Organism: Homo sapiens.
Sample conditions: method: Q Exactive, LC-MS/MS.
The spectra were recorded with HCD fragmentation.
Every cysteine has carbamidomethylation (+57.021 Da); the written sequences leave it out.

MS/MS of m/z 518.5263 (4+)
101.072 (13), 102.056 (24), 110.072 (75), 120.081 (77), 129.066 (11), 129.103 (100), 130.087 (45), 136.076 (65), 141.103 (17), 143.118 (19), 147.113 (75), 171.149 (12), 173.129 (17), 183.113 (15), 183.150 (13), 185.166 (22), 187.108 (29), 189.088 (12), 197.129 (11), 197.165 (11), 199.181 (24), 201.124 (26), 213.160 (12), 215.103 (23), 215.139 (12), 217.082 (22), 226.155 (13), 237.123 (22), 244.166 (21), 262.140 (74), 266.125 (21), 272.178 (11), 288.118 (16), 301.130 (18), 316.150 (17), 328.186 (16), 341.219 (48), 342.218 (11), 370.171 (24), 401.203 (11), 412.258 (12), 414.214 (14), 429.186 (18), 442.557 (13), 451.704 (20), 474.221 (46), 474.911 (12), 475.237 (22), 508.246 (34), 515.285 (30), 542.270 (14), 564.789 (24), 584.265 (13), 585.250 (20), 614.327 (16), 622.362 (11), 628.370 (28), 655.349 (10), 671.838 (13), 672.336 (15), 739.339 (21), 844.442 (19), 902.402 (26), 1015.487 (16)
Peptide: KVTEGLTDVILYHQPDDK
Match confidence: 0.99
Alternative assignments: -
Calculated mass: 2070.0633 Da
Protein: Heterogeneous nuclear ribonucleoprotein Q (SYNCRIP, O60506)
Protein positions: 265-282
Species: Homo sapiens
Stretches of unproven order: K1-G5, H13-Q14
Assigned peaks: 101.072 immonium Q, 102.056 immonium E, 110.072 immonium H, 129.103 y1-H2O+, 130.087 y1-NH3+, 136.076 immonium Y, 147.113 y1+, 173.129 internal-VT-CO, 183.113 internal-VT-H2O, 185.166 internal-VI-CO, 187.108 internal-DV-CO, 189.088 y3++, 197.129 internal-LT-H2O, 201.124 internal-VT, 213.160 internal-VI, 215.103 internal-DV, 215.139 internal-LT, 217.082 internal-TD, 262.140 y2+, 266.125 internal-HQ, 288.118 internal-TEG, 301.130 internal-YH, 316.150 internal-TDV, 328.186 internal-DVI, 370.171 y6++, 401.203 internal-TEGL, 414.214 b8-NH3++, 429.186 internal-YHQ, 451.704 y7++, 474.221 y4+, 508.246 y8++, 515.285 b5+, 542.270 internal-LYHQ, 564.789 y9++, 584.265 y5-H2O+, 585.250 y5-NH3+, 614.327 y10++, 628.370 b6+, 671.838 y11++, 672.336 y11++ isotope, 739.339 y6+, 844.442 b8+, 902.402 y7+, 1015.487 y8+